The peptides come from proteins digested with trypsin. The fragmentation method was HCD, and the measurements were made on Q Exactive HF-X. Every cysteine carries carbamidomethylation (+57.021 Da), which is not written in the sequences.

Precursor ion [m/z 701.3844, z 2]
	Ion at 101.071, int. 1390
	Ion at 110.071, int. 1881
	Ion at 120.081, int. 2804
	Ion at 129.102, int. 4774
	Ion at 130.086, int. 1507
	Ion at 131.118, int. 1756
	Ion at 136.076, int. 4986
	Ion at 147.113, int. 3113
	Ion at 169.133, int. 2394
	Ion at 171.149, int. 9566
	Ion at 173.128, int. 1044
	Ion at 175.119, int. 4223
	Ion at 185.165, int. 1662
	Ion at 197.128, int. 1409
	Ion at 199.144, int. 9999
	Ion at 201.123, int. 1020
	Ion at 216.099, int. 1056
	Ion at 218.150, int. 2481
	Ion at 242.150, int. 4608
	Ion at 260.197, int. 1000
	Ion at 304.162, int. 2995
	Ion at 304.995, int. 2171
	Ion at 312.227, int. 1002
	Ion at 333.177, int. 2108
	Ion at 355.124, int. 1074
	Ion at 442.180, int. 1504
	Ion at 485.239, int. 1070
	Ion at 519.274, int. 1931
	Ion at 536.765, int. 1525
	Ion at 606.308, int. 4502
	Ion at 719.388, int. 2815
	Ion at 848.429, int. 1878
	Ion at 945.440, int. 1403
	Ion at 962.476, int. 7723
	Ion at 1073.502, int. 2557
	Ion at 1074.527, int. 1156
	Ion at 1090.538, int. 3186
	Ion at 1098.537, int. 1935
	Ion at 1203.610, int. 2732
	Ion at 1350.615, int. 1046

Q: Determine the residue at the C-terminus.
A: K (lysine).

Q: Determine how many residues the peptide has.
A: 13 residues in total.

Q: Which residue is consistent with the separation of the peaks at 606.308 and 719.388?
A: They sit 113.080 apart, and that matches leucine or isoleucine (L/I) (residue mass 113.084).

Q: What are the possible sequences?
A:
1) VVLQNELSSVDAK (confidence 0.99)

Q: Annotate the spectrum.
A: 101.071 = imm. Q | 129.102 = y1-H2O | 130.086 = y1-NH3 | 147.113 = y1 | 171.149 = a2 | 199.144 = b2 | 201.123 = y2-NH3 | 218.150 = y2 | 242.150 = int. LQ | 312.227 = b3 | 333.177 = y3 | 519.274 = y5 | 536.765 = y10-H2O²⁺ | 606.308 = y6 | 719.388 = y7 | 848.429 = y8 | 945.440 = y9-NH3 | 962.476 = y9 | 1073.502 = y10-NH3 | 1090.538 = y10 | 1203.610 = y11

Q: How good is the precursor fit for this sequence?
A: That is an error of +2.2 ppm, since the calculated m/z is 701.3828.

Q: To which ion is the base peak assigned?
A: Peak m/z 199.144 -> b2: the first 2 residues (VV), charge 1+.

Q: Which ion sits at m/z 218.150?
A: The peak at m/z 218.150 is assigned to y2, which represents the last 2 residues (AK), charge 1+.

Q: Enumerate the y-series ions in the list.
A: y1, y2, y3, y5, y6, y7, y8, y9, y10 and y11.